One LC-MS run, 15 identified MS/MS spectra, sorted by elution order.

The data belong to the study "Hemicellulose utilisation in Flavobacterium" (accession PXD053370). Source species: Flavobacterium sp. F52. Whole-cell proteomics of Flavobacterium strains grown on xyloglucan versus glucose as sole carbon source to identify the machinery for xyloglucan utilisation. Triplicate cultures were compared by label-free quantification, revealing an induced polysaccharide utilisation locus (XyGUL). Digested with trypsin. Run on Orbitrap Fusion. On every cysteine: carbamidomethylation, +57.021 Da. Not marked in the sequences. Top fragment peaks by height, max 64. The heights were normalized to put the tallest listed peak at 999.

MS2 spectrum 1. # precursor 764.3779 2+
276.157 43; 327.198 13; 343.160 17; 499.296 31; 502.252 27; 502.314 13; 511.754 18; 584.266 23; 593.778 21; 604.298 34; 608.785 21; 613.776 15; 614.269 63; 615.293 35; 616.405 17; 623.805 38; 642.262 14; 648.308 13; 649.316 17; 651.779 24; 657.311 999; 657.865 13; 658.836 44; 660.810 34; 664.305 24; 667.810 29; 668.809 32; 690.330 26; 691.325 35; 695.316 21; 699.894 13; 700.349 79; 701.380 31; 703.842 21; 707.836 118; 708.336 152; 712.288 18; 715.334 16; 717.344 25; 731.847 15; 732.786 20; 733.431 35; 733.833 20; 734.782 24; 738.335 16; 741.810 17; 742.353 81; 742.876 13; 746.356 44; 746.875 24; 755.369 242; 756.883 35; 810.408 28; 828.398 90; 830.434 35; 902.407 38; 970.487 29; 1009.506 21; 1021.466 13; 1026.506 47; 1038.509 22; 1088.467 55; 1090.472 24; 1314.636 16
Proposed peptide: ITPKGESDPTPEEK (prob. 99%)
Elemental formula: C65H106N16O26
Fragment matches: [(657.311, "y12(2+)"), (755.369, "parent-H2O(2+)"), (708.336, "y13(2+)+i"), (707.836, "y13(2+)"), (828.398, "b8"), (700.349, "y6"), (1088.467, "y10"), (1026.506, "b10"), (276.157, "y2"), (902.407, "y8"), (691.325, "b13(2+)"), (502.252, "y4"), (608.785, "y11(2+)"), (327.198, "TPK internal"), (648.308, "y12-H2O(2+)")]

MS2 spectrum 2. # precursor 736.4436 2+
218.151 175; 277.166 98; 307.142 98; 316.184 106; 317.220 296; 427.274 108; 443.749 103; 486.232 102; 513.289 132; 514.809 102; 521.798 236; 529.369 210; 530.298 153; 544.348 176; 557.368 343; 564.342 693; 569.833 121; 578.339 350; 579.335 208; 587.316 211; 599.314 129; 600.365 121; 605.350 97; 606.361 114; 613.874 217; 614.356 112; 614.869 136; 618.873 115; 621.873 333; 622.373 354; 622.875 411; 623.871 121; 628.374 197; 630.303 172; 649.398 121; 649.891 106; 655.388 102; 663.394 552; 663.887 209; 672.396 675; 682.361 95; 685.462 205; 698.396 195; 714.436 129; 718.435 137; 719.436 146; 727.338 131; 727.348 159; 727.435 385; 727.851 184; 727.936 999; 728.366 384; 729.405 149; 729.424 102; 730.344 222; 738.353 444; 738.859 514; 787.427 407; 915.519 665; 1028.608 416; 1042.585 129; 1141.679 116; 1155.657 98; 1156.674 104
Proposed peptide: KTTIIKNENIVAK (prob. 99%)
Elemental formula: C65H118N18O20
Fragment matches: [(727.936, "parent-NH3(2+)"), (672.396, "y12(2+)"), (915.519, "y8"), (663.394, "b12(2+)"), (1028.608, "y9"), (622.875, "y11(2+)+2i"), (787.427, "y7"), (727.435, "parent-H2O(2+)"), (622.373, "y11(2+)+i"), (578.339, "b10(2+)"), (557.368, "b5"), (621.873, "y11(2+)"), (317.220, "y3"), (521.798, "b9(2+)"), (529.369, "a5"), (663.887, "y12-NH3(2+)"), (685.462, "b6"), (544.348, "y5"), (218.151, "y2"), (513.289, "b9-NH3(2+)"), (1042.585, "b9"), (569.833, "b10-NH3(2+)"), (1141.679, "y10"), (618.873, "b11-H2O(2+)"), (316.184, "TTI internal"), (486.232, "KNEN internal"), (514.809, "y9(2+)"), (655.388, "y6-H2O"), (1155.657, "b10")]

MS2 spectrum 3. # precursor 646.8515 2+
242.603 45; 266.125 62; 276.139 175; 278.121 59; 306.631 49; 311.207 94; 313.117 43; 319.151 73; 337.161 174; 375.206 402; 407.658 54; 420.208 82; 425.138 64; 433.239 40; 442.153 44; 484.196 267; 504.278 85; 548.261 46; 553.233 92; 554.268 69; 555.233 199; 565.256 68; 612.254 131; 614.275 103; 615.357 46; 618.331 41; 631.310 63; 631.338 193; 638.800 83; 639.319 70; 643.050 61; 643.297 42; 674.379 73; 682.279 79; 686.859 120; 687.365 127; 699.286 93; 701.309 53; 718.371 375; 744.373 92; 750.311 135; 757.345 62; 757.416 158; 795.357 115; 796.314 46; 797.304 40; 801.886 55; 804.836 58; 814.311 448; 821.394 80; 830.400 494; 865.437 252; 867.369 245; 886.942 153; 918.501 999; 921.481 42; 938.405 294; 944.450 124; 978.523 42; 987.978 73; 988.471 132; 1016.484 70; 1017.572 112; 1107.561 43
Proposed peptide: M(ox)KVPFGIAQTGK (prob. 90%)
Elemental formula: C58H97N15O16S
Fragment matches: [(918.501, "y9"), (375.206, "b3"), (276.139, "b2"), (1017.572, "y10"), (311.207, "b3-CH4SO"), (504.278, "y5"), (674.379, "y7"), (433.239, "y4")]

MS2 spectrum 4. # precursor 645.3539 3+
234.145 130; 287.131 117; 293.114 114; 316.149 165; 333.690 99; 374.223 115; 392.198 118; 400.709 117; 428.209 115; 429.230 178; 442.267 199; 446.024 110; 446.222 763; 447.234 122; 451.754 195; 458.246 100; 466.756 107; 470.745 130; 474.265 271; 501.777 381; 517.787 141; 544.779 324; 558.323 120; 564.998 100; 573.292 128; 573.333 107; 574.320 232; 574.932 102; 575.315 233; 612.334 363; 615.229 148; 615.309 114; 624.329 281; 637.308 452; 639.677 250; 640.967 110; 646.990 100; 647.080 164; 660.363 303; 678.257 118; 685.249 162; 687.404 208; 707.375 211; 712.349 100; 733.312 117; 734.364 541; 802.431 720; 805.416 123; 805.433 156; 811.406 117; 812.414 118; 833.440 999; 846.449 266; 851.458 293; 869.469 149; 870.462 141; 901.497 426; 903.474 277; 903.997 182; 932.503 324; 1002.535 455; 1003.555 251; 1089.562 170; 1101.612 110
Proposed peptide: KAIEYEVVTVDLKPDSK (prob. 99%)
Elemental formula: C87H144N20O29
Fragment matches: [(833.440, "b7"), (446.222, "y4"), (802.431, "y7"), (734.364, "b6"), (1002.535, "y9"), (901.497, "y8"), (501.777, "y9(2+)"), (932.503, "b8"), (624.329, "b11(2+)"), (903.474, "y16(2+)"), (639.677, "parent-NH3(3+)"), (574.320, "y5"), (687.404, "y6"), (442.267, "b4"), (429.230, "EVVT internal"), (316.149, "TVD internal"), (234.145, "y2"), (811.406, "y14(2+)"), (428.209, "y4-H2O"), (293.114, "EY internal"), (1101.612, "y10"), (466.756, "b8(2+)"), (458.246, "b8-NH3(2+)")]
Probably co-isolated: QTDTWSVGLER, 2+, precursor 646.32. Ions: y4 474.265, y5 573.333, y6 660.363, y7 846.449

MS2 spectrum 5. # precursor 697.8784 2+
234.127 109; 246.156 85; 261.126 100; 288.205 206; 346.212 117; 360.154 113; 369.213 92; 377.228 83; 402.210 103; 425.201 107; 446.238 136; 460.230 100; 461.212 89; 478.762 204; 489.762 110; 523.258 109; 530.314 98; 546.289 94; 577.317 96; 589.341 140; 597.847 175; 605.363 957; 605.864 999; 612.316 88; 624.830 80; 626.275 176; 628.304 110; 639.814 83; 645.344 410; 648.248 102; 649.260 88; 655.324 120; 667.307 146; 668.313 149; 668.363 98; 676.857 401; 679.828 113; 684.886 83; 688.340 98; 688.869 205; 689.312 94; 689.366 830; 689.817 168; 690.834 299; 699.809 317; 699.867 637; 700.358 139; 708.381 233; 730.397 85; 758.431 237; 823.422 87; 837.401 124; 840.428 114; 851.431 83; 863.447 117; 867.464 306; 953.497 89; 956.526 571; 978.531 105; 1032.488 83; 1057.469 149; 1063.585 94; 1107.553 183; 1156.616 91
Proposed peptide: RVYLGQNFELR (prob. 90%)
Elemental formula: C63H99N19O17
Fragment matches: [(689.366, "parent-NH3(2+)"), (288.205, "y2"), (688.869, "parent-H2O(2+)"), (1107.553, "b9"), (589.341, "b5"), (863.447, "y7"), (489.762, "b8(2+)"), (978.531, "b8"), (402.210, "b3-NH3")]

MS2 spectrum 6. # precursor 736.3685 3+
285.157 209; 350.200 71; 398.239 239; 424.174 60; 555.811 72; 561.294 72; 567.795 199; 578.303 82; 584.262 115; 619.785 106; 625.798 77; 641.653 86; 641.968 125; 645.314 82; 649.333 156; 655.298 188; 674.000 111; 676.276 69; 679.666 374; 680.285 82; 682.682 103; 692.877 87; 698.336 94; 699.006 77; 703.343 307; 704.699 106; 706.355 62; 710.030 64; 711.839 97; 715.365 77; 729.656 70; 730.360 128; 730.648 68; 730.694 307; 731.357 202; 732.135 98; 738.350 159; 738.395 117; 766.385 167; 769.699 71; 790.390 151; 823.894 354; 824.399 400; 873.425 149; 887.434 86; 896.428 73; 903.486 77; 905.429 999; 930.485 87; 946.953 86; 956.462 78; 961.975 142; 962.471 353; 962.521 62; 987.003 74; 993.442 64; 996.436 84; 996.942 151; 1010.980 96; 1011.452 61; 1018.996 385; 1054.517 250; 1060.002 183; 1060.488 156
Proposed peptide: VANLYDM(ox)LHPNASDKFTVR (prob. 90%)
Elemental formula: C97H151N27O30S
Fragment matches: [(905.429, "y15(2+)"), (824.399, "y14(2+)+i"), (1018.996, "y17(2+)"), (679.666, "y17(3+)"), (823.894, "y14(2+)"), (703.343, "y18(3+)"), (730.694, "parent-NH3(3+)"), (1054.517, "y18(2+)"), (398.239, "b4"), (285.157, "b3"), (567.795, "y10(2+)"), (766.385, "y13(2+)"), (961.975, "y16(2+)"), (730.360, "parent-H2O(3+)"), (692.877, "y12(2+)"), (641.653, "y16(3+)"), (896.428, "y15-H2O(2+)"), (561.294, "b5")]

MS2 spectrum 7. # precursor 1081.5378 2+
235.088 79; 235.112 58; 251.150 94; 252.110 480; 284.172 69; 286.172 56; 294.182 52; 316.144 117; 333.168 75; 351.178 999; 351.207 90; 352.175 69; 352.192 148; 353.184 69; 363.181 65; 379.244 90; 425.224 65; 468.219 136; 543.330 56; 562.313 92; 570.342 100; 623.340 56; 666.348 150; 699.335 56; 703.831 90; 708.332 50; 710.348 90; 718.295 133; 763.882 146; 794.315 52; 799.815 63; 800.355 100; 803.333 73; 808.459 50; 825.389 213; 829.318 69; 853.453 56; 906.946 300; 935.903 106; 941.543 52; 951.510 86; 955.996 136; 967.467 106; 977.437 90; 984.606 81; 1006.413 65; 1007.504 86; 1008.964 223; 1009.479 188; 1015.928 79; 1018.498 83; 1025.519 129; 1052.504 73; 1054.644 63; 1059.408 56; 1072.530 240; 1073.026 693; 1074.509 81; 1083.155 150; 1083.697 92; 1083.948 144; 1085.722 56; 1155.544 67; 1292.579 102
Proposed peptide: NHVPVYDLNQEPLMDIHK (prob. 90%)
Elemental formula: C96H148N26O29S
Fragment matches: [(351.178, "b3"), (1073.026, "parent-NH3(2+)"), (252.110, "b2"), (1072.530, "parent-H2O(2+)"), (825.389, "b7"), (955.996, "y16(2+)"), (1292.579, "b11-NH3"), (251.150, "IH internal"), (379.244, "y3-H2O"), (703.831, "b12(2+)"), (710.348, "b6"), (333.168, "b3-H2O"), (1052.504, "b9"), (284.172, "y2"), (853.453, "y7")]

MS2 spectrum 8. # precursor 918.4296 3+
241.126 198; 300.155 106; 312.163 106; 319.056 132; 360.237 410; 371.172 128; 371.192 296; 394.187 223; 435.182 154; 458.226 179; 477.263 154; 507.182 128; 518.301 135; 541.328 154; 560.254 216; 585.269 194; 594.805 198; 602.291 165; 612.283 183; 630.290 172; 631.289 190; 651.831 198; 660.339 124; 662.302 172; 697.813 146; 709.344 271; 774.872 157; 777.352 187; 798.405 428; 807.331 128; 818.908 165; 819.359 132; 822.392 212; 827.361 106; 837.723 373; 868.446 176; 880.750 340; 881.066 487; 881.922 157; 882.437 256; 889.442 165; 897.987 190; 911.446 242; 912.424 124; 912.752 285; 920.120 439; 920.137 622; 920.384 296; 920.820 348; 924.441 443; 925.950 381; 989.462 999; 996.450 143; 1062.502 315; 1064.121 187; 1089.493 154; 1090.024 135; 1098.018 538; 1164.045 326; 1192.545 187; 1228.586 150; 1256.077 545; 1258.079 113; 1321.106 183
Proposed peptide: IEGAGMAFESETIDYGTIAHNADGKR (prob. 90%)
Elemental formula: C117H181N33O42S
Fragment matches: [(1256.077, "y24(2+)"), (1098.018, "y20(2+)"), (924.441, "y17(2+)"), (360.237, "y3"), (837.723, "y24(3+)"), (1062.502, "y19(2+)"), (371.192, "b4"), (912.752, "parent-NH3(3+)"), (709.344, "y13(2+)"), (651.831, "y12(2+)"), (777.352, "b8"), (612.283, "b7-H2O"), (868.446, "y8"), (630.290, "b7"), (1089.493, "y20-NH3(2+)"), (660.339, "y6"), (912.424, "parent-H2O(3+)"), (300.155, "b3")]

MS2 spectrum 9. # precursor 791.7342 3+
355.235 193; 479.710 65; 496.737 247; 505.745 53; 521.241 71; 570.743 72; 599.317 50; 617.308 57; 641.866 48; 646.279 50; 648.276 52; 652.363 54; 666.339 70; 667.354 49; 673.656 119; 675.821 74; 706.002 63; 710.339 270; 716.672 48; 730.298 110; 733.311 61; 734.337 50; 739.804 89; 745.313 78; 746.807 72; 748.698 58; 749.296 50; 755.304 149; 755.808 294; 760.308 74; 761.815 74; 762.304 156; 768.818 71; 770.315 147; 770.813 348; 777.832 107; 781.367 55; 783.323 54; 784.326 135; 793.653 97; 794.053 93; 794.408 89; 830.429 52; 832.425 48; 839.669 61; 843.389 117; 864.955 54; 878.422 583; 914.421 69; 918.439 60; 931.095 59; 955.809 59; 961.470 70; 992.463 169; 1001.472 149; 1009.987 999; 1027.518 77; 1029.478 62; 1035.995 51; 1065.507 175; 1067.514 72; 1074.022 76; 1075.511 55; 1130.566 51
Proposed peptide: ILQPEMEKDIALNPDYLENK (prob. 90%)
Elemental formula: C105H169N25O35S
Fragment matches: [(1009.987, "y17(2+)"), (878.422, "y7"), (496.737, "y8(2+)"), (355.235, "b3"), (1065.507, "y18-NH3(2+)"), (992.463, "y8"), (1001.472, "y17-NH3(2+)"), (1074.022, "y18(2+)"), (1067.514, "b9-NH3"), (666.339, "y5"), (961.470, "y16(2+)"), (781.367, "y6"), (1130.566, "y19(2+)"), (599.317, "b10(2+)")]

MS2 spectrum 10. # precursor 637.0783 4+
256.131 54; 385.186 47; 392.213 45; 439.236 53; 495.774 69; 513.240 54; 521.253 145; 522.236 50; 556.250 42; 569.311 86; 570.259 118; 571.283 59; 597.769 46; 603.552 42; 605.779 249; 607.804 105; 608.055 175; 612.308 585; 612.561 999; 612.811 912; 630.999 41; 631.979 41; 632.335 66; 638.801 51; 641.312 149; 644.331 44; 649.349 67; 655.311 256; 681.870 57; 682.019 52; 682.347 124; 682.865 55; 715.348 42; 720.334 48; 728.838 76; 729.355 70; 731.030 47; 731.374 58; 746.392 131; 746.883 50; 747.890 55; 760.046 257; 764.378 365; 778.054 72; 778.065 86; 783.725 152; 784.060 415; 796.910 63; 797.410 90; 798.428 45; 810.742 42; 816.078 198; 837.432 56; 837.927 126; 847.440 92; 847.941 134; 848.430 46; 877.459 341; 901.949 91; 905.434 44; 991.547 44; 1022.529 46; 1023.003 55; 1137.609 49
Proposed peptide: VPASFLQEHDNAVFILDKEASSK (prob. 99%)
Elemental formula: C114H177N29O37
Fragment matches: [(612.561, "y22(4+)+i"), (612.811, "y22(4+)+2i"), (612.308, "y22(4+)"), (784.060, "y21(3+)+i"), (764.378, "y7"), (877.459, "y8"), (760.046, "y20(3+)"), (655.311, "b12(2+)"), (816.078, "y22(3+)"), (783.725, "y21(3+)"), (521.253, "y5"), (682.347, "y18(3+)+i"), (901.949, "y16(2+)"), (569.311, "y10(2+)"), (495.774, "y9(2+)"), (649.349, "y6"), (632.335, "y6-NH3"), (837.432, "y15(2+)"), (256.131, "PAS internal"), (439.236, "y8(2+)"), (682.019, "y18(3+)"), (1137.609, "y10"), (731.030, "y19(3+)"), (1022.529, "y18(2+)"), (392.213, "y4"), (644.331, "y17(3+)")]

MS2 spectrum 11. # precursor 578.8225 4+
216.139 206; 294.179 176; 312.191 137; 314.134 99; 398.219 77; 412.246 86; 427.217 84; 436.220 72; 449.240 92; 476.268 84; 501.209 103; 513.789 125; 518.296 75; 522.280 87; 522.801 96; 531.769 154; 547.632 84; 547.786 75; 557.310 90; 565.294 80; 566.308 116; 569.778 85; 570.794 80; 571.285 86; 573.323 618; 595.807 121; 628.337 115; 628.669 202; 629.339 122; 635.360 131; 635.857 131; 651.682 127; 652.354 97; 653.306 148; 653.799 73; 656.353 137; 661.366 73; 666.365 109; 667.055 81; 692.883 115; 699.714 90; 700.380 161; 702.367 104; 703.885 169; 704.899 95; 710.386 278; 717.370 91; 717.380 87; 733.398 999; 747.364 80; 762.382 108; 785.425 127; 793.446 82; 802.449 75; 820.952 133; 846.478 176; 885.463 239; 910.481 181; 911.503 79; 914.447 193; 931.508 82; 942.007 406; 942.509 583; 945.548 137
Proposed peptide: SKTIIEAYHFLVSIHPDTIK (prob. 99%)
Elemental formula: C108H170N26O30
Fragment matches: [(573.323, "y5"), (942.509, "y16(2+)+i"), (942.007, "y16(2+)"), (710.386, "y6"), (885.463, "y15(2+)"), (628.669, "y16(3+)+i"), (910.481, "b16-NH3(2+)"), (703.885, "y12(2+)"), (820.952, "y14(2+)"), (635.360, "y11(2+)"), (635.857, "y11(2+)+i"), (785.425, "y13(2+)"), (595.807, "b10(2+)"), (628.337, "y16(3+)"), (692.883, "b12-H2O(2+)"), (501.209, "EAYH internal"), (314.134, "PDT internal"), (652.354, "b11(2+)"), (699.714, "y18(3+)"), (522.280, "b9(2+)"), (427.217, "PDTI internal"), (476.268, "y4"), (547.632, "y14(3+)"), (793.446, "b14-NH3(2+)"), (398.219, "HFL internal")]

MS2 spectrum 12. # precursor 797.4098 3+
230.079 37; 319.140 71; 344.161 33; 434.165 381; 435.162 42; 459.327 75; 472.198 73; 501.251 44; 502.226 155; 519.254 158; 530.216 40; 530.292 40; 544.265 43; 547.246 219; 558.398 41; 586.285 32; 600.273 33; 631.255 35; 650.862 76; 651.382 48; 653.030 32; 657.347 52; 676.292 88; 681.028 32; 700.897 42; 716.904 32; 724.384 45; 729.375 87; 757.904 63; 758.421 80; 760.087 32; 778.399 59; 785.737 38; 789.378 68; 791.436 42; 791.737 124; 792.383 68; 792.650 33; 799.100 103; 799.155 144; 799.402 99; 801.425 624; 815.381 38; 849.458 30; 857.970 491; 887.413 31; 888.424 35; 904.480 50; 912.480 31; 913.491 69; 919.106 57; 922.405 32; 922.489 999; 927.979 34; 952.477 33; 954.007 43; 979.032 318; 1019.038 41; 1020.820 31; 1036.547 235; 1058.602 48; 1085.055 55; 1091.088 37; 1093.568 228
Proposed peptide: GFNDIEISDVIEAYHEVAIKK (prob. 99%)
Elemental formula: C108H168N26O35
Fragment matches: [(922.489, "y16(2+)"), (801.425, "y14(2+)"), (857.970, "y15(2+)"), (434.165, "b4"), (979.032, "y17(2+)"), (1036.547, "y18(2+)"), (1093.568, "y19(2+)"), (547.246, "b5"), (519.254, "a5"), (791.737, "parent-NH3(3+)"), (676.292, "b6"), (729.375, "y19(3+)"), (650.862, "y11(2+)"), (459.327, "y4"), (319.140, "b3"), (913.491, "y16-H2O(2+)"), (789.378, "b7"), (757.904, "y13(2+)"), (778.399, "y20(3+)"), (1085.055, "y19-NH3(2+)"), (1058.602, "y9"), (558.398, "y5"), (530.216, "b5-NH3"), (849.458, "y15-NH3(2+)")]

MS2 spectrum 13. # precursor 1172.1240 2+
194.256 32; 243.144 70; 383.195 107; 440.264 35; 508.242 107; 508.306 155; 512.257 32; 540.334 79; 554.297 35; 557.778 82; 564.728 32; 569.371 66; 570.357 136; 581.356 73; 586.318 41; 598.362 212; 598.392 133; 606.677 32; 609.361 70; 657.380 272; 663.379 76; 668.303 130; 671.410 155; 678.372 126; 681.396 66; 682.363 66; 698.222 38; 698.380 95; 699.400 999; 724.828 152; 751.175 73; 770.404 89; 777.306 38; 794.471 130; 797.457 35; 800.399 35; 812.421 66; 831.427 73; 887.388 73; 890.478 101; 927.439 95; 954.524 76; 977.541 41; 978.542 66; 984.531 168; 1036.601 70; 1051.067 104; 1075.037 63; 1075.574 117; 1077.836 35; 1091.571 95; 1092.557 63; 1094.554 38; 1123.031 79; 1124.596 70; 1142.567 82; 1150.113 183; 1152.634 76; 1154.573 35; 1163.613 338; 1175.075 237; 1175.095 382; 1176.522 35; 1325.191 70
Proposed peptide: NKIELTPQIDVDAILTAMTEK (prob. 90%)
Elemental formula: C102H175N25O35S
Fragment matches: [(699.400, "b6"), (1163.613, "parent-NH3(2+)"), (598.362, "b5"), (671.410, "a6"), (508.242, "y4"), (1051.067, "y19(2+)"), (1152.634, "b10"), (243.144, "b2"), (681.396, "b6-H2O"), (1092.557, "y10"), (977.541, "y9")]

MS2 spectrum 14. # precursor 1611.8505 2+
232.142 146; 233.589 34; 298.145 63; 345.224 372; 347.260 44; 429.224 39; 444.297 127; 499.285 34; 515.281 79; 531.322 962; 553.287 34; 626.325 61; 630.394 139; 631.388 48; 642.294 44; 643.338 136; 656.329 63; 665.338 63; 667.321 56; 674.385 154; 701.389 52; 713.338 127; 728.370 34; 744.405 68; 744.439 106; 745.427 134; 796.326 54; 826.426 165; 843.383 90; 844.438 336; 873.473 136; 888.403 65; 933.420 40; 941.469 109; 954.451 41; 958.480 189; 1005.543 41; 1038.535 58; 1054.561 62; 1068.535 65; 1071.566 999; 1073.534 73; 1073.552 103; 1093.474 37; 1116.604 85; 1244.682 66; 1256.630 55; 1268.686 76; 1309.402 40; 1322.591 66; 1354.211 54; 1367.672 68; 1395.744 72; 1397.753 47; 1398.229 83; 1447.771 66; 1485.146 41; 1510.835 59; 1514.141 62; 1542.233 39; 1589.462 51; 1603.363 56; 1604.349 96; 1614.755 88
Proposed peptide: SIEVSGTGINIPVQLDNELQELENVSVLGR (prob. 90%)
Elemental formula: C138H232N38O50
Fragment matches: [(1071.566, "b11"), (531.322, "y5"), (345.224, "y3"), (844.438, "b9"), (958.480, "b10"), (826.426, "b9-H2O"), (232.142, "y2"), (630.394, "y6"), (873.473, "y8"), (444.297, "y4"), (713.338, "b8-H2O"), (941.469, "b10-NH3"), (744.439, "y7"), (1395.744, "b14"), (656.329, "b7-H2O"), (1354.211, "y25(2+)"), (1397.753, "y26(2+)")]

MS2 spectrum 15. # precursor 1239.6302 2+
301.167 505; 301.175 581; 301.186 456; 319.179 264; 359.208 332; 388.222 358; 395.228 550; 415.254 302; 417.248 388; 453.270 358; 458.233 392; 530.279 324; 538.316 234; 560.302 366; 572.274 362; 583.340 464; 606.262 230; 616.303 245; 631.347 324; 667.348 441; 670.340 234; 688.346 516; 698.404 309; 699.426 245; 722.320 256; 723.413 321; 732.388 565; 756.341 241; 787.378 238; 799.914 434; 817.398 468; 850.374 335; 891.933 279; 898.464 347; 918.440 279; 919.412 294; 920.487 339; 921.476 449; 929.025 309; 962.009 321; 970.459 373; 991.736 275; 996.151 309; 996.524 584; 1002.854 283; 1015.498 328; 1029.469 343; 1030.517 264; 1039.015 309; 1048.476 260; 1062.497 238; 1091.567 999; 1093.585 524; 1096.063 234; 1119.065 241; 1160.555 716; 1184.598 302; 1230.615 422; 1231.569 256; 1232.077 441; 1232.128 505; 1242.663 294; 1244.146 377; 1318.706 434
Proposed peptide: IELSSSAETEINLPYVTATASGPK (prob. 90%)
Elemental formula: C108H176N26O40
Fragment matches: [(1091.567, "y11"), (1160.555, "b11"), (732.388, "y8"), (688.346, "b7"), (817.398, "b8"), (301.186, "y3"), (1318.706, "y13"), (1230.615, "parent-H2O(2+)"), (560.302, "y6"), (388.222, "y4"), (1029.469, "b10-H2O"), (530.279, "b5"), (631.347, "y7"), (918.440, "b9"), (670.340, "b7-H2O")]